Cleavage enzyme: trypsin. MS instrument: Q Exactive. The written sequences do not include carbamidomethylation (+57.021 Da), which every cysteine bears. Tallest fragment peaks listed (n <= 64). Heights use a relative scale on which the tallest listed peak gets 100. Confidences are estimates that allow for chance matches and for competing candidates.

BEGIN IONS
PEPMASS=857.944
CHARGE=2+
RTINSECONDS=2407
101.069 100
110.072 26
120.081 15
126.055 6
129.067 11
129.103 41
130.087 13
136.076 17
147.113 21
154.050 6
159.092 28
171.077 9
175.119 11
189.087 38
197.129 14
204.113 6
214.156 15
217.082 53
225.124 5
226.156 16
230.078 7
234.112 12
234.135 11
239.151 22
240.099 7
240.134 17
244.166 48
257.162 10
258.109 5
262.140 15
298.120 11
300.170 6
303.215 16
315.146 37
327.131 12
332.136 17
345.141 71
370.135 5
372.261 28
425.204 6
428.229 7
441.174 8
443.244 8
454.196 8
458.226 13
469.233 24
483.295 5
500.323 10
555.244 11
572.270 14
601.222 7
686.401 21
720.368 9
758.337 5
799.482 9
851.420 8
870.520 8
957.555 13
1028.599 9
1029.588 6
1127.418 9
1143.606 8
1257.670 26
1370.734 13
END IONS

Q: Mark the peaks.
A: y1 (147.113); y2 (244.166); y3 (372.261); y4 (500.323); y5 (686.401); y6 (799.482); y7 (870.520); y8 (957.555); y9 (1028.599); y10 (1143.606); y11 (1257.670); y12 (1370.734); b2 (217.082); b3 (345.141); b4 (458.226); b5 (572.270); b7 (758.337); y1-18 (129.103); y1-17 (130.087); y2-18 (226.156); y4-17 (483.295); b3-18 (327.131); b5-17 (555.244); a2 (189.087); ND internal (230.078); EQ-18 internal (240.099); QK internal (257.162); EQ internal (258.109); LW internal (300.170); WQ internal (315.146); LWQ internal (428.229); WQK internal (443.244); imm W (159.092)

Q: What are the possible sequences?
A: SEQINDASALWQKPK [0.99]